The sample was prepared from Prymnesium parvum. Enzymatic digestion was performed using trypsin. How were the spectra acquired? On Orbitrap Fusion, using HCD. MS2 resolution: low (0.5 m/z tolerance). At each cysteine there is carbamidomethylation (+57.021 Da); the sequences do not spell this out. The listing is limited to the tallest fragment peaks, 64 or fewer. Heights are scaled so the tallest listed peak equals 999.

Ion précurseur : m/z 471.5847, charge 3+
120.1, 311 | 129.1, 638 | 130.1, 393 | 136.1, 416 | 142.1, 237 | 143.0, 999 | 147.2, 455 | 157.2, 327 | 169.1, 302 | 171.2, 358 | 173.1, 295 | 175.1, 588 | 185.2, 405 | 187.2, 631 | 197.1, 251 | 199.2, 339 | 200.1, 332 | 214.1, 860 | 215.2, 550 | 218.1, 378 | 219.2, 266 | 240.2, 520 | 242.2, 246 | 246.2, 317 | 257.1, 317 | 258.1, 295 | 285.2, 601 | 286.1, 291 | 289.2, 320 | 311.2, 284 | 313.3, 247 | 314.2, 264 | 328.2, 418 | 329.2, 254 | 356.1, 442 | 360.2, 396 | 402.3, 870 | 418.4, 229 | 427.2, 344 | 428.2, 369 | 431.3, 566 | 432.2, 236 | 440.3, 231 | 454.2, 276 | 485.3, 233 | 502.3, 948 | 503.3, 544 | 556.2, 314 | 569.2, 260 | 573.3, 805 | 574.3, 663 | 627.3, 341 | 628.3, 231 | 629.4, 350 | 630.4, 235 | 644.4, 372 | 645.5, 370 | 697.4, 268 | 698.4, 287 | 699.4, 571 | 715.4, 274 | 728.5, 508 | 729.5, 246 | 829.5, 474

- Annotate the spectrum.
  143.0 [a2] | 502.3 [y6] | 573.3 [y7] | 129.1 [y1-H2O] | 431.3 [y5] | 147.2 [y1] | 360.2 [y4] | 218.1 [y2] | 644.4 [y8] | 171.2 [b2] | 427.2 [b4] | 627.3 [b6] | 289.2 [y3] | 556.2 [b5] | 698.4 [b7 or y9-NH3] | 715.4 [y9]

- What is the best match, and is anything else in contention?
  VAQQEAAAAAAAAAAK (99%)

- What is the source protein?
  50S ribosomal protein L9, chloroplastic (AB1Y20_011121, A0AB34INN8), residues 59 to 74.

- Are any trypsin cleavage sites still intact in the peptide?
  There are none.

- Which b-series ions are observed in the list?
  b2, b4, b5 and b6.

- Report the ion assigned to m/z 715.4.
  Assignment for m/z 715.4: y9, i.e. the last 9 residues (AAAAAAAAK), charge 1+.